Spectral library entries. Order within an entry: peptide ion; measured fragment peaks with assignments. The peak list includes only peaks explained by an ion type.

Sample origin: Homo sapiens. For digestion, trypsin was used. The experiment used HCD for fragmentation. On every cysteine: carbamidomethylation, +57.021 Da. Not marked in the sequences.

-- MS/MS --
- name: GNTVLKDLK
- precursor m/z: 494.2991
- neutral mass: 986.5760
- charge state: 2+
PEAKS
m/z=129.103; abundance=42.26; assignment=y1-H2O
m/z=130.087; abundance=17.41; assignment=y1-NH3
m/z=147.114; abundance=39.14; assignment=y1
m/z=155.046; abundance=12.48; assignment=b2-NH3
m/z=172.073; abundance=29.39; assignment=b2
m/z=173.130; abundance=10.74; assignment=internal TV-CO
m/z=201.125; abundance=6.99; assignment=internal TV
m/z=242.188; abundance=18.76; assignment=y2-H2O
m/z=255.110; abundance=21.39; assignment=b3-H2O
m/z=260.198; abundance=100.00; assignment=y2
m/z=273.121; abundance=30.54; assignment=b3
m/z=354.179; abundance=14.55; assignment=b4-H2O
m/z=357.216; abundance=15.20; assignment=y3-H2O
m/z=372.190; abundance=9.41; assignment=b4
m/z=375.226; abundance=19.02; assignment=y3
m/z=399.761; abundance=7.13; assignment=y7-H2O++
m/z=408.766; abundance=11.68; assignment=y7++
m/z=456.284; abundance=7.26; assignment=internal VLKD
m/z=470.301; abundance=5.13; assignment=internal LKDL
m/z=485.292; abundance=17.96; assignment=prec-H2O++
m/z=503.322; abundance=18.92; assignment=y4
m/z=598.397; abundance=5.67; assignment=y5-H2O
m/z=616.407; abundance=59.18; assignment=y5
m/z=710.388; abundance=12.70; assignment=b7-H2O
m/z=711.377; abundance=11.93; assignment=b7-NH3
m/z=715.476; abundance=32.47; assignment=y6
m/z=728.398; abundance=58.25; assignment=b7
m/z=816.523; abundance=28.08; assignment=y7
m/z=841.484; abundance=5.66; assignment=b8
Certainty: 99%